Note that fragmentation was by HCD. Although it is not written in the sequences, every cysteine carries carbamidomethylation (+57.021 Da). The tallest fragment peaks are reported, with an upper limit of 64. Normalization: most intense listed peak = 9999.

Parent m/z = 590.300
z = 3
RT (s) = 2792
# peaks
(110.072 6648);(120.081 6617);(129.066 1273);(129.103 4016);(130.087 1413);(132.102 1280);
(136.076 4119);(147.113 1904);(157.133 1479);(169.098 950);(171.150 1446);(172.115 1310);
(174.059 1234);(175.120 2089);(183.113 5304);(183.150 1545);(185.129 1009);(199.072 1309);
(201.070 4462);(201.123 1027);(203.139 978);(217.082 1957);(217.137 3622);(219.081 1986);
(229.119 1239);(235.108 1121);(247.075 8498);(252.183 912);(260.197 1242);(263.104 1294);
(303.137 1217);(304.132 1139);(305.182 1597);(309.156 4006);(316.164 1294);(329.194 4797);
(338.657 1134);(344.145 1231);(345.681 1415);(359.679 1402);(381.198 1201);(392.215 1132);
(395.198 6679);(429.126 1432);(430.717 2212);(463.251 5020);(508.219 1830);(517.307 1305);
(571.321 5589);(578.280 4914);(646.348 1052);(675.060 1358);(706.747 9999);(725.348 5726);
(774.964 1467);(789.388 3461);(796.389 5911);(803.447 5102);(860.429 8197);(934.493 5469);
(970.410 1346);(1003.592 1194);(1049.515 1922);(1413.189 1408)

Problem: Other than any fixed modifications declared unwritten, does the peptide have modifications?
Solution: Negative.

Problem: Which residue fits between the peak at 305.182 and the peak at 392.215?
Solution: It works out to 87.033, which fits serine (S) (residue mass 87.032).

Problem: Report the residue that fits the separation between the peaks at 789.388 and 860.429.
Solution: gap=71.041; residue=alanine (A); residue mass=71.037

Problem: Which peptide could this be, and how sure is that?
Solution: PAHDSPLAALAFDASGTK, firm

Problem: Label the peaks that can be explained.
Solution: imm. H (110.072); imm. F (120.081); y1-H2O (129.103); y1-NH3 (130.087); y1 (147.113); b2 (169.098); b6²⁺ (303.137); y3 (305.182); b7²⁺ (359.679); y4 (392.215); b8²⁺ (395.198); b9²⁺ (430.717); y5 (463.251); b5 (508.219); y6 (578.280); y7 (725.348); b8 (789.388); y8 (796.389); b9 (860.429)

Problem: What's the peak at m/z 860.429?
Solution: The peak at m/z 860.429 comes from b9, that is, the first 9 residues (PAHDSPLAA), charge 1+.